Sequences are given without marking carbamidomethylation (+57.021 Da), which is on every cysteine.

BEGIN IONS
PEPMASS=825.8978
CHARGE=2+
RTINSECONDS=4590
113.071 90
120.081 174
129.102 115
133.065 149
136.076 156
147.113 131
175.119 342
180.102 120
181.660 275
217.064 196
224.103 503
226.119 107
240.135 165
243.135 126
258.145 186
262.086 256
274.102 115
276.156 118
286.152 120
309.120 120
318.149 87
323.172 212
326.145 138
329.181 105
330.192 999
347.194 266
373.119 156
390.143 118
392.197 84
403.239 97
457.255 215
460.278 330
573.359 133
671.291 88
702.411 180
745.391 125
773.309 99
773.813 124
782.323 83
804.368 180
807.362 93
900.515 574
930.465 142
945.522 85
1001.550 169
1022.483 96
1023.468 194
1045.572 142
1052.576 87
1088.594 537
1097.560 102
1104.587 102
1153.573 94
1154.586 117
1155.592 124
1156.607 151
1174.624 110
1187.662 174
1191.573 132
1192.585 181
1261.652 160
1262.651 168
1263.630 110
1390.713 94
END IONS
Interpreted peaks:
- y1 +K, 147.113
- y2 +E, 276.156
- y3 +A, 347.194
- y4 +L, 460.278
- y5 +I, 573.359
- y6 +E, 702.411
- y9 +TEI, 1045.572
- y10 +E, 1174.624
- y11 +S, 1261.652
- b2 +M[+15.9949]N, 262.086
- b3 +Q, 390.143
- y1-H2O, 129.102
- y2-H2O, 258.145
- y3-H2O, 329.181
- y10-H2O, 1156.607
- b3-CH4SO, 326.145
- b3-NH3, 373.119
- y11 iso1, 1262.651
Best hit: M[+15.9949]NQSETEIEILAEK, probability 99%
Precursor error: -0.5 ppm | Matched intensity: 26% | Backbone bonds with an ion: 10 of 13 | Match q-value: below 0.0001 | Neutral mass: 1649.781 Da

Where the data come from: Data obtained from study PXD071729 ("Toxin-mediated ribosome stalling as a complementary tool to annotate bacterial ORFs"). Sample species: Mycobacterium tuberculosis H37Rv. The protease here was trypsin. The mass spectrometer used for acquisition was Orbitrap Eclipse.